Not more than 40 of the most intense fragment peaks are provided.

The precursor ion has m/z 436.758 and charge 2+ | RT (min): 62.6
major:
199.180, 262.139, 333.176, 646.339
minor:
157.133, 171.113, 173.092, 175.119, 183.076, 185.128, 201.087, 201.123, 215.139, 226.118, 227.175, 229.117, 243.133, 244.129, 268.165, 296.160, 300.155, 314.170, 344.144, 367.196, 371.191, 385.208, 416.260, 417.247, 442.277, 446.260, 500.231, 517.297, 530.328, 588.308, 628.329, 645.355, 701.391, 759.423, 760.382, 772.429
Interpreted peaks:
157.133  internal-AL-CO
173.092  internal-EA-CO
183.076  internal-EA-H2O
185.128  internal-AL
199.180  a2
201.087  internal-EA
215.139  internal-IE-CO
227.175  b2
243.133  internal-IE
244.129  y2-H2O
262.139  y2
296.160  internal-IEA-H2O
300.155  internal-LAD
314.170  internal-IEA
333.176  y3
371.191  internal-ALAD
385.208  internal-EALA
446.260  y4
517.297  y5
628.329  y6-H2O
646.339  y6
759.423  y7
Peptide matches: {"LIEALADK": 0.99}
Mods: none
Intensity explained: 77%
Bonds covered: 6 of 7
Protein match: Electron transfer flavoprotein subunit alpha (etfA, Q5LVI2)
Organism: Ruegeria pomeroyi

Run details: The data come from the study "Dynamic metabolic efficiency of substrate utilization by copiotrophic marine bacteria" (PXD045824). The study's record names Alteromonas macleodii and Ruegeria pomeroyi DSS-3. The sample: strain: DSS-3; material: cells; medium: acetate. Proteins were digested with trypsin. Mass spectrometer used: Orbitrap Fusion.